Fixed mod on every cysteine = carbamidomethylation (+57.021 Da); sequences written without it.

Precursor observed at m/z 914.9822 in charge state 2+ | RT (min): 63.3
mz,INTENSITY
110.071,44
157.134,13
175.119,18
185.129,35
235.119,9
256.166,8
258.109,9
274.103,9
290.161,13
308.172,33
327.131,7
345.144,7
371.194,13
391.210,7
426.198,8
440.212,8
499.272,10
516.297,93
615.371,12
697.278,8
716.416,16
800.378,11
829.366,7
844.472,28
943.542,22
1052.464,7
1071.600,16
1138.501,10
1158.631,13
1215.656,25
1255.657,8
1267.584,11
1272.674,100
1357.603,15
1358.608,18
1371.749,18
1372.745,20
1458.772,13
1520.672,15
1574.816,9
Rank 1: LAADSVGGSQVQTVPMIR (secure)
Molecular formula: C77H133N23O26S | Calculated mass: 1827.9513 Da | Precursor error: -0.8 ppm | Explained intensity: 69% | Cleavages seen: 14 of 17 | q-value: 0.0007 | Measured neutral mass: 1827.950 Da
Annotation: a2 = 157.134 | y1 = 175.119 | b2 = 185.129 | b3 = 256.166 | internal AAD = 258.109 | internal ADS = 274.103 | internal AADS = 345.144 | b4 = 371.194 | b5-H2O = 440.212 | y4-NH3 = 499.272 | y4 = 516.297 | y5 = 615.371 | y6 = 716.416 | y7 = 844.472 | y8 = 943.542 | y9 = 1071.600 | y10 = 1158.631 | y11 = 1215.656 | y12-NH3 = 1255.657 | y12 = 1272.674 | y13 = 1371.749 | y13 iso1 = 1372.745 | y14 = 1458.772

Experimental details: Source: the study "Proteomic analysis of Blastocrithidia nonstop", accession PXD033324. Recorded for this sample: organism: Blastocrithidia nonstop; strain: p57; material: cells; extract: tryptic peptides (FASP). Proteins were cut into peptides with trypsin. Spectra from LTQ Orbitrap Elite, fragmentation method HCD.